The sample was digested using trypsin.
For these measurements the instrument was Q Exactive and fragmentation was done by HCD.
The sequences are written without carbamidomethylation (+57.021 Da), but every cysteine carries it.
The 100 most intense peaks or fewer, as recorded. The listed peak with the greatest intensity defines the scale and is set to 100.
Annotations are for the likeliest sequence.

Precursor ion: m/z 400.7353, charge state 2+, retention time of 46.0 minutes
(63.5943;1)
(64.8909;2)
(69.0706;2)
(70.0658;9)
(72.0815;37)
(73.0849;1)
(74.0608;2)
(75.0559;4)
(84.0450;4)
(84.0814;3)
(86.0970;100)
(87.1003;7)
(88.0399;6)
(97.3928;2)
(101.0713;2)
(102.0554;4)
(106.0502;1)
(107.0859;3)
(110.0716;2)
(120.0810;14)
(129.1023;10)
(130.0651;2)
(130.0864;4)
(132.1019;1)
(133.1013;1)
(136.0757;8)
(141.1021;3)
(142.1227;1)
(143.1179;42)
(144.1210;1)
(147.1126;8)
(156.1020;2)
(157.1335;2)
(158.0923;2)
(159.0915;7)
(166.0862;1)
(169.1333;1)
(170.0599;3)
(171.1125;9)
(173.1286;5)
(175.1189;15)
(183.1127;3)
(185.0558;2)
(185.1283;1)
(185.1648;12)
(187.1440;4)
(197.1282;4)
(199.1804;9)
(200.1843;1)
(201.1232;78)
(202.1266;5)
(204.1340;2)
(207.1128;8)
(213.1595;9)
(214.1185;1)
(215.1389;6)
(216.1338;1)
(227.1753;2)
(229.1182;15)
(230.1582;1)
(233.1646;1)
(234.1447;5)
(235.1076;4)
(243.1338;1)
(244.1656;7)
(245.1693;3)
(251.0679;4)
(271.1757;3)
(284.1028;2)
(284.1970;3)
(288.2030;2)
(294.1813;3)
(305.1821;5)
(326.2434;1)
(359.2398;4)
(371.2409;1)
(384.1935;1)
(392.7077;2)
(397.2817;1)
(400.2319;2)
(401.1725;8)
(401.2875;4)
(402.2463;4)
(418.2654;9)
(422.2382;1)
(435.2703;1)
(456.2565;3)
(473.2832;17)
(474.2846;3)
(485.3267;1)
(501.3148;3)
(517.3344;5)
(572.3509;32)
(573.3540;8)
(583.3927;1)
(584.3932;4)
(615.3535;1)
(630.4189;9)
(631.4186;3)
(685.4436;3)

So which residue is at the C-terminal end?
R, that is, arginine.

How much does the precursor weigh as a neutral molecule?
Take the m/z, subtract 1.00728, multiply what remains by 2, and you get 799.456 Da.

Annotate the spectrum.
175.1189 = y1 +R; 288.2030 = y2 +L; 359.2398 = y3 +A; 473.2832 = y4 +N; 572.3509 = y5 +V; 229.1182 = b2 +DI; 158.0923 = y1-NH3; 271.1757 = y2-NH3; 456.2565 = y4-NH3; 88.0399 = a1; 201.1232 = a2; 157.1335 = int AL-CO; 185.1283 = int AL; 185.1648 = int IV-CO; 213.1595 = int IV; 214.1185 = int VN; 72.0815 = imm. V; 86.0970 = imm. L/I; 73.0849 = imm. V M+1; 87.1003 = imm. L/I M+1; 202.1266 = a2 M+1; 474.2846 = y4 M+1; 573.3540 = y5 M+1

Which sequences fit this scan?
DIVNALR [near certain]

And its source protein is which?
F-actin-capping protein subunit beta (PLOB_00039598, A0ABN8MZC2), residues 263 to 269.